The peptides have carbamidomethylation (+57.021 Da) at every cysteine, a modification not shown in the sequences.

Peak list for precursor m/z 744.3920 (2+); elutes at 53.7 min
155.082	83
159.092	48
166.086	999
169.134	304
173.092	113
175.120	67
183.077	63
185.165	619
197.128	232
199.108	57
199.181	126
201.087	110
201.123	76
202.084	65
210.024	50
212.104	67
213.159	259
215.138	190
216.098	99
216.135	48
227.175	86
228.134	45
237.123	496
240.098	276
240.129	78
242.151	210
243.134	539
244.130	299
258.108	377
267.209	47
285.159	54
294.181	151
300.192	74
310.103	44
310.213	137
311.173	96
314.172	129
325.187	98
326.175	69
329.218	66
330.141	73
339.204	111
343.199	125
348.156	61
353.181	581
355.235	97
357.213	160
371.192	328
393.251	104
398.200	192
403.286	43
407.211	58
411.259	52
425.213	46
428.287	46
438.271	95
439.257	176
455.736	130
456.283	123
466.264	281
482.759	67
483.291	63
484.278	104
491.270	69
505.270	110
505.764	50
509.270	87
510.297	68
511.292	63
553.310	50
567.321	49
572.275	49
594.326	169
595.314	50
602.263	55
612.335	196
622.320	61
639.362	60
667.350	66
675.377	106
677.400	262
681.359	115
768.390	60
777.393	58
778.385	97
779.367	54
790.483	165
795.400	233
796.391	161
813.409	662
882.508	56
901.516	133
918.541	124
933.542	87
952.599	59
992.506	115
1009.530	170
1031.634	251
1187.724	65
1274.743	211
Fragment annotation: 166.086 -> y1 +F, 237.123 -> y2 +A, 675.377 -> y6, 258.108 -> b2 +EQ, 371.192 -> b3 +L, 484.278 -> b4 +L, 612.335 -> b5 +Q, 813.409 -> b7 +SN, 1009.530 -> b9 +PV, 348.156 -> y3-H2O, 240.098 -> b2-H2O, 353.181 -> b3-H2O, 466.264 -> b4-H2O, 594.326 -> b5-H2O, 595.314 -> b5-NH3, 681.359 -> b6-H2O, 795.400 -> b7-H2O, 992.506 -> b9-NH3, 343.199 -> a3, 456.283 -> a4, 310.213 -> internal PVL, 311.173 -> internal NPV, 314.172 -> internal LEA, 330.141 -> internal QSN, 355.235 -> internal QLL, 398.200 -> internal SNPV, 439.257 -> internal PVLE, 483.291 -> internal QLLQ
Peptide matches:
1. EQLLQSNPVLEAF (firm, 99%)
Modifications: none; Elemental formula: C67H106N16O22; Precursor mass error: +1.8 ppm; Share of listed intensity explained: 45%; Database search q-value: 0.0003; Residues whose order the peaks leave open: E1-Q2, S6-N7, P8-V9, L10-E11

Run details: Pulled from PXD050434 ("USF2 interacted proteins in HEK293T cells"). Sample from Homo sapiens. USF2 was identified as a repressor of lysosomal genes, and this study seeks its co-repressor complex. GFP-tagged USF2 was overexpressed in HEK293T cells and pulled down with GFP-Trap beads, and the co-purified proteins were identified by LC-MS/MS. Recorded for this sample: strain: HEK293T; material: cells; genotype: overexpression of GFP-USF2; treatment: GFP-Trap pull-down (bait GFP-USF2); extract: GFP-Trap eluate. Protease for the digest: trypsin. Instrument: Orbitrap Exploris 240; fragmentation: HCD.